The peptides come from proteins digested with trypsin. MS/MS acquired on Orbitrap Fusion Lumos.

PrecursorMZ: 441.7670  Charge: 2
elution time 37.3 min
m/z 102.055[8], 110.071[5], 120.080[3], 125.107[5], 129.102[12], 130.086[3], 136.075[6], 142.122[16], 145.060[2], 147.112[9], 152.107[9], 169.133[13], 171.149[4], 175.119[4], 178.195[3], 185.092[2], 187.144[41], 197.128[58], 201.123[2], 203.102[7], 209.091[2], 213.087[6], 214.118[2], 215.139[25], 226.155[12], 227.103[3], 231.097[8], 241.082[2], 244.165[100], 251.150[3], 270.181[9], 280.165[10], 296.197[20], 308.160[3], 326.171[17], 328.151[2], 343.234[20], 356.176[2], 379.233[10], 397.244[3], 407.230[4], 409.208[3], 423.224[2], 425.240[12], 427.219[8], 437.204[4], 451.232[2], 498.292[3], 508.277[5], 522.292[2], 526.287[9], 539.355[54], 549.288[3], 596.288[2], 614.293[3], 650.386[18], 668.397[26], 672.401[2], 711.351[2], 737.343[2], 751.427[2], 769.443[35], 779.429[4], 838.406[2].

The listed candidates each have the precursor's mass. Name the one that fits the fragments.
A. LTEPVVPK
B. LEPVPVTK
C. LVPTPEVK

A = LTEPVVPK. The number of matched b and y ions is 8 for A, 2 for B and 2 for C.

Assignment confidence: 0.99
Ion assignments: y1 (147.112), y2 (244.165), y3 (343.234), y5 (539.355), y5²⁺ (270.181), y6 (668.397), y7 (769.443), b2 (215.139), y1-H2O (129.102), y1-NH3 (130.086), y2-H2O (226.155), y6-H2O (650.386), y7-H2O (751.427), b2-H2O (197.128), b3-H2O (326.171), b4-H2O (423.224), b5-H2O (522.292), a2 (187.144), internal TE-CO (203.102), internal EP-H2O (209.091), internal TE-H2O (213.087), internal EP (227.103), internal TE (231.097), internal PVV (296.197), internal TEP (328.151), internal EPVV (425.240), internal TEPV (427.219), immonium E (102.055)